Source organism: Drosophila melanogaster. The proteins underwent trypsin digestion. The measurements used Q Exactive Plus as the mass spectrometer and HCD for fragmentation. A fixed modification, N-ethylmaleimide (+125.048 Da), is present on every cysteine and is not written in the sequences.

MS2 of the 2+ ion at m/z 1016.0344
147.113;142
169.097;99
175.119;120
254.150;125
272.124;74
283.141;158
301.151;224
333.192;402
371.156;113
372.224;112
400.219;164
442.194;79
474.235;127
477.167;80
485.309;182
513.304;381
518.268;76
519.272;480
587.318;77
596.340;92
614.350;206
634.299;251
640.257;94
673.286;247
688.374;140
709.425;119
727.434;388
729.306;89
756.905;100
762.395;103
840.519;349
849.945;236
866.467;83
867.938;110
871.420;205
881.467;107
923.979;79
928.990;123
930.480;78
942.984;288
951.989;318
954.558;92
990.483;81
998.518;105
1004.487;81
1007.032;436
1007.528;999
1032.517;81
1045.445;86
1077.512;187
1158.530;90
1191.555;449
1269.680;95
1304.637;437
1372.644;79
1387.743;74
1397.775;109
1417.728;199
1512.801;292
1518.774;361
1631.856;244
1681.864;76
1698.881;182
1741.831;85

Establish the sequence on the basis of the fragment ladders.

With m/z 1016.0344 and charge 2+, the precursor has a neutral mass of 2030.054 Da.

Stepping through the y ions from the C-terminus, beginning from water plus a proton (19.018):
y1 147.113: +128.095 = K
y2 333.192: +186.079 = W
y3 519.272: +186.080 = W
y4 634.299: +115.027 = D
y5 762.395: +128.096 = K
y7 990.483: +228.088 = a gap that fits M + P, or N + N (order open)
y8 1077.512: +87.029 = S
y9 1191.555: +114.043 = N
y10 1304.637: +113.082 = L/I
y11 1417.728: +113.091 = L/I
y12 1518.774: +101.046 = T
y13 1631.856: +113.082 = L/I
Whole peptide (MH+) minus the last y ion: 399.21 = a gap of unknown composition

b fragments, read from the N-terminus, starting with one proton (1.007):
b(n) 301.151: +300.144 = a gap of unknown composition
b(n) 400.219: +99.068 = V
b(n) 513.304: +113.085 = L/I
b(n) 614.350: +101.046 = T
b(n) 727.434: +113.084 = L/I
b(n) 840.519: +113.085 = L/I
b(n) 954.558: +114.039 = N
b(n) 1269.680: +315.122 = a gap that fits E + W (order open)
b(n) 1397.775: +128.095 = K
b(n) 1512.801: +115.026 = D
b(n) 1698.881: +186.080 = W
Step from the final b ion to the whole peptide (MH+ - H2O): 314.17 = a gap that fits K + W (order open)

That gives <gap 300.144>VLTLLNS<gap 228.088>KDWWK; these steps do not settle the rest. L stands for leucine or isoleucine, which have the same mass.

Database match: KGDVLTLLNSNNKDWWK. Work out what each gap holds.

KGD weighs 300.143, for the gap of 300.144.
NN weighs 228.086, for the gap of 228.088.
Total: 2030.059 Da calculated, 2030.054 Da from the precursor.

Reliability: 99%
Explained peaks:
m/z 147.113: y1+
m/z 333.192: y2+
m/z 519.272: y3+
m/z 634.299: y4+
m/z 762.395: y5+
m/z 990.483: y7+
m/z 1077.512: y8+
m/z 1191.555: y9+
m/z 1304.637: y10+
m/z 1417.728: y11+
m/z 1518.774: y12+
m/z 1631.856: y13+
m/z 951.989: y16++
m/z 301.151: b3+
m/z 400.219: b4+
m/z 513.304: b5+
m/z 614.350: b6+
m/z 727.434: b7+
m/z 840.519: b8+
m/z 954.558: b9+
m/z 1269.680: b12+
m/z 1397.775: b13+
m/z 1512.801: b14+
m/z 756.905: b14++
m/z 1698.881: b15+
m/z 849.945: b15++
m/z 942.984: b16++
m/z 169.097: b2-NH3+
m/z 283.141: b3-H2O+
m/z 596.340: b6-H2O+
m/z 709.425: b7-H2O+
m/z 1681.864: b15-NH3+
m/z 372.224: a4+
m/z 485.309: a5+
m/z 1007.032: precursor-H2O++
m/z 1007.528: precursor-NH3++
m/z 272.124: int. GDV